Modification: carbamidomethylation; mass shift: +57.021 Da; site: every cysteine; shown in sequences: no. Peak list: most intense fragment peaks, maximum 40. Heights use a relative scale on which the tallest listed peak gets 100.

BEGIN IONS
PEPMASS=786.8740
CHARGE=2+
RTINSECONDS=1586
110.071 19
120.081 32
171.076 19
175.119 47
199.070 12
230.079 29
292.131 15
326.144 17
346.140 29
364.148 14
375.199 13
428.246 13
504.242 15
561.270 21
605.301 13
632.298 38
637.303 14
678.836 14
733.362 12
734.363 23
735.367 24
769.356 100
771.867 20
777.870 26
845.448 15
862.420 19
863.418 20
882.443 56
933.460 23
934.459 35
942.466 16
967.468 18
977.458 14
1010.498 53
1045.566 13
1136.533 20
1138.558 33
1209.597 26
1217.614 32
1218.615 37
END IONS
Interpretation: ESFAQQLHQEAER (firm)
Mods: none | Precursor mass error: +0.4 ppm | Matched intensity: 56% | Bonds covered: 10 of 12 | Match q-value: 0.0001 | Source protein: Family with sequence similarity 83 member H (FAM83H, A0A3Q1M4P9) | Location: 990-1002 | Taxon: Bos taurus
Peak assignments:
110.071 → H immonium
120.081 → F immonium
175.119 → y1
199.070 → b2-18
346.140 → b3-18
364.148 → b3
375.199 → y3
504.242 → y4
561.270 → y9-17(2+)
605.301 → y10(2+)
632.298 → y5
678.836 → y11(2+)
769.356 → y6
777.870 → precursor-18(2+)
882.443 → y7
1010.498 → y8
1138.558 → y9
1209.597 → y10

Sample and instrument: The sample comes from Bos taurus. Sample conditions: strain: Holstein; material: rumen epithelium. The protease used was trypsin. The instrument was Q Exactive HF, and the fragmentation method was HCD.